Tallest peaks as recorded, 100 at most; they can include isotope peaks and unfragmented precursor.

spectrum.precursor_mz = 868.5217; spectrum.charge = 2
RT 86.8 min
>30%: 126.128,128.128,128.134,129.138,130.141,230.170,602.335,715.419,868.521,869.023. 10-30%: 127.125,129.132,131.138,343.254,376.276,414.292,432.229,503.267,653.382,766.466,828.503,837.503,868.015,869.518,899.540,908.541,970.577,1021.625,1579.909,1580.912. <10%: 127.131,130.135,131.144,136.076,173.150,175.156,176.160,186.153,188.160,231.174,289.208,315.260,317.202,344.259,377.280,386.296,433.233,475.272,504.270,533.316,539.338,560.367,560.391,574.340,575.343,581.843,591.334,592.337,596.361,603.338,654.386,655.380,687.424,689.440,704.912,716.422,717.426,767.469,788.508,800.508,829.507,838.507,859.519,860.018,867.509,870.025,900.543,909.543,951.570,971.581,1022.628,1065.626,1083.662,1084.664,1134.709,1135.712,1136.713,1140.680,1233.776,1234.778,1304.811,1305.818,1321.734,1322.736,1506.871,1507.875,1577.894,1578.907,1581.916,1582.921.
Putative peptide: [TMT6plex]-SDAVLLAAIGGYK[TMT6plex]
Match confidence: 99%
Runners-up: none
Modified residues: a TMT 6/10/11-plex tag on the N-terminus and a TMT 6/10/11-plex tag on K13
Elemental formula: C74[13C]8H136N16[15N]2O22
Theoretical neutral mass: 1735.0286 Da
Error: +0.2 ppm
Taxon: Synechococcus elongatus
Termini: one end was not made by the enzyme
Order taken from the database: none
Ion assignments: 126.128 = reporter ion | 127.125 = reporter ion | 127.131 = reporter ion | 128.128 = reporter ion | 128.134 = reporter ion | 129.132 = reporter ion | 129.138 = reporter ion | 130.135 = reporter ion | 130.141 = reporter ion | 131.138 = reporter ion | 131.144 = reporter ion | 136.076 = imm Y | 230.170 = whole tag | 231.174 = whole tag isotope | 289.208 = a1 | 317.202 = b1 | 376.276 = y1 | 377.280 = y1 isotope | 432.229 = b2 | 433.233 = b2 isotope | 475.272 = a3 | 503.267 = b3 | 504.270 = b3 isotope | 539.338 = y2 | 574.340 = a4 | 575.343 = a4 isotope | 596.361 = y3 | 602.335 = b4 | 603.338 = b4 isotope | 653.382 = y4 | 654.386 = y4 isotope | 655.380 = y4 2nd isotope | 687.424 = a5 | 715.419 = b5 | 716.422 = b5 isotope | 717.426 = b5 2nd isotope | 766.466 = y5 | 767.469 = y5 isotope | 800.508 = a6 | 828.503 = b6 | 829.507 = b6 isotope | 837.503 = y6 | 838.507 = y6 isotope | 859.519 = parent-H2O 2+ | 860.018 = parent-H2O 2+ isotope | 868.521 = parent 2+ | 869.023 = parent 2+ isotope | 869.518 = parent 2+ 2nd isotope | 870.025 = parent 2+ 3rd isotope | 899.540 = b7 | 900.543 = b7 isotope | 908.541 = y7 | 909.543 = y7 isotope | 970.577 = b8 | 971.581 = b8 isotope | 1021.625 = y8 | 1022.628 = y8 isotope | 1083.662 = b9 | 1084.664 = b9 isotope | 1134.709 = y9 | 1135.712 = y9 isotope | 1136.713 = y9 2nd isotope | 1140.680 = b10 | 1233.776 = y10 | 1234.778 = y10 isotope | 1304.811 = y11 | 1305.818 = y11 isotope

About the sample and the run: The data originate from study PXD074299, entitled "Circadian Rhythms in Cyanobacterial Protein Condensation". The biological source of the sample is Synechococcus elongatus PCC 7942 = FACHB-805. Recorded for this sample: strain: PCC 7942; time: dusk; extract: insoluble pellet fraction. The proteins were cleaved with trypsin. Peptides were fragmented with HCD and the spectra were recorded on Orbitrap Fusion Lumos.